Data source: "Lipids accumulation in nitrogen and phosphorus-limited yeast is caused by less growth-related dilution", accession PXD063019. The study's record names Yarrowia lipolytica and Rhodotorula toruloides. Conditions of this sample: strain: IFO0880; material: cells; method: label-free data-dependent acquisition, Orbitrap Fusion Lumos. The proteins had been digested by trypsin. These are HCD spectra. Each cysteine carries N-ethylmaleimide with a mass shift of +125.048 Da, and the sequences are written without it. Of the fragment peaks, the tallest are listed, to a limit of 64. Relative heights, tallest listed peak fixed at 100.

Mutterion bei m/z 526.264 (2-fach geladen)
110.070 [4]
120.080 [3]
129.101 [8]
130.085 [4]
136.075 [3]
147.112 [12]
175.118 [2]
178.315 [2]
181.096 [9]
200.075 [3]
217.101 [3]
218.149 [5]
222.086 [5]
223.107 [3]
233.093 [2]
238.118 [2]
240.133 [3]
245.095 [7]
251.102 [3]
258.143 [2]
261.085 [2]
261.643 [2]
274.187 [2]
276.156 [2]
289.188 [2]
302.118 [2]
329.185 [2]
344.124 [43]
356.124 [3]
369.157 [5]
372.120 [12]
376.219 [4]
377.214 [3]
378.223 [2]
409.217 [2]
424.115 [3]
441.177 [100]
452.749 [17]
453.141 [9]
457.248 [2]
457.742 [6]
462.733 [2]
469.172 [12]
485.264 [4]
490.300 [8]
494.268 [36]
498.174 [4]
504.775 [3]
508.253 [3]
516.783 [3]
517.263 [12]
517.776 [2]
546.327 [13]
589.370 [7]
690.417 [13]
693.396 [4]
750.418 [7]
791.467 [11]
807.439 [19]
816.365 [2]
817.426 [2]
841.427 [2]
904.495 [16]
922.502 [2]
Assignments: 120.080: imm F | 129.101: y1-H2O | 130.085: y1-NH3 | 147.112: y1 | 181.096: b2-CH4SO | 217.101: a2 | 218.149: y2 | 238.118: b3-CH4SO | 240.133: internal GLS-H2O | 245.095: b2 | 258.143: internal GLS | 289.188: y3 | 302.118: b3 | 329.185: internal GLSA | 376.219: y4 | 452.749: y10++ | 494.268: parent-CH4SO++ | 517.263: parent-H2O++ | 546.327: y6 | 693.396: y7 | 750.418: y8 | 807.439: y9 | 816.365: b9-H2O | 841.427: b10-CH4SO | 904.495: y10
Plausible peptides:
1) M(ox)PGGFGLSAAK: confident
Modified residues: oxidation on M1
Molecular formula: C46H74N12O14S
Matched intensity: 40%
Measured neutral mass: 1050.513 Da
Order taken from the database: G6-L7